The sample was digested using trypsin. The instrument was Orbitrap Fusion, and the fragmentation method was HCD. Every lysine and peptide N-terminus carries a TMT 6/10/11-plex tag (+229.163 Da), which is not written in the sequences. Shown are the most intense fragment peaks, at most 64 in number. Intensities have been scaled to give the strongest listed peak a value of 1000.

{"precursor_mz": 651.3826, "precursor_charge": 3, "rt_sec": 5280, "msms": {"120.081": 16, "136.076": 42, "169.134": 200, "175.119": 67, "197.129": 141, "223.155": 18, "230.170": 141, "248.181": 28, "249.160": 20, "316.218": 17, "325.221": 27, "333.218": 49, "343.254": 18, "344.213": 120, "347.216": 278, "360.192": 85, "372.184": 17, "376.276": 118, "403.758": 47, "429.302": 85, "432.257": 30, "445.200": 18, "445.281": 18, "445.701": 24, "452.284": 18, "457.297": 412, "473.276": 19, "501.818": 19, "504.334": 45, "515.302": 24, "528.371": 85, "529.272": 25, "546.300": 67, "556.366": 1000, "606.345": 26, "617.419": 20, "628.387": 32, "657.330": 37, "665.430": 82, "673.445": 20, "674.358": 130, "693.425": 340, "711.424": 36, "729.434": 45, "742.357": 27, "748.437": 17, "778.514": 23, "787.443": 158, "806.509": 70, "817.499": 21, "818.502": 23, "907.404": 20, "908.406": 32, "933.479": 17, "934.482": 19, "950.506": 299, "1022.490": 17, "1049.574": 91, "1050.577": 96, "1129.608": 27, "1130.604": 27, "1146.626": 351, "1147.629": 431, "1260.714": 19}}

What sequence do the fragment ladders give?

The neutral mass is 1951.126 Da for the 3+ precursor at m/z 651.3826.

Start at 19.018 (water plus a proton) and follow the y series from the C-terminus:
y1 175.119: +156.101 = R
y(n) 432.257: +257.138 = tentatively R + T, order unknown
y(n) 546.300: +114.043 = N
y(n) 674.358: +128.058 = Q
y(n) 787.443: +113.085 = L/I
y(n) 950.506: +163.063 = Y
y(n) 1049.574: +99.068 = V
y(n) 1146.626: +97.052 = P
Gap between the last y ion and the whole peptide (MH+): 805.51 = an unread stretch

b series, N-terminal residue first, counted from a proton (1.007):
b1 344.213: +343.206 = N with the terminal +229.16
b2 457.297: +113.084 = L/I
b3 556.366: +99.069 = V
b4 693.425: +137.059 = H
b5 806.509: +113.084 = L/I

Sequence with mass gaps: NLVHLPVYLQN(257.138 Da)R. Mass does not tell L from I, so L stands for either.

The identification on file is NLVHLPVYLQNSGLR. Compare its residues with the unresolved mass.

257.138: SGL, 257.138 by calculation
Its calculated mass is 1951.121 Da, and the precursor gives 1951.126.

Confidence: almost certain, 99%
Identified fragments: 175.119 y1 +R, 432.257 y4 +SGL, 546.300 y5 +N, 674.358 y6 +Q, 787.443 y7 +L, 950.506 y8 +Y, 1049.574 y9 +V, 1146.626 y10 +P, 344.213 b1 +N, 457.297 b2 +L, 556.366 b3 +V, 693.425 b4 +H, 347.216 b4 2+, 806.509 b5 +L, 403.758 b5 2+, 452.284 b6 2+ +P, 501.818 b7 2+ +V, 529.272 y5-NH3, 657.330 y6-NH3, 933.479 y8-NH3, 1129.608 y10-NH3, 316.218 a1, 429.302 a2, 528.371 a3, 665.430 a4, 778.514 a5, 169.134 internal PV-CO, 197.129 internal PV, 360.192 internal PVY, 473.276 internal LPVY, 136.076 Imm-Y, 230.170 cleaved tag, 934.482 y8-NH3 isotope, 1050.577 y9 isotope, 1130.604 y10-NH3 isotope, 1147.629 y10 isotope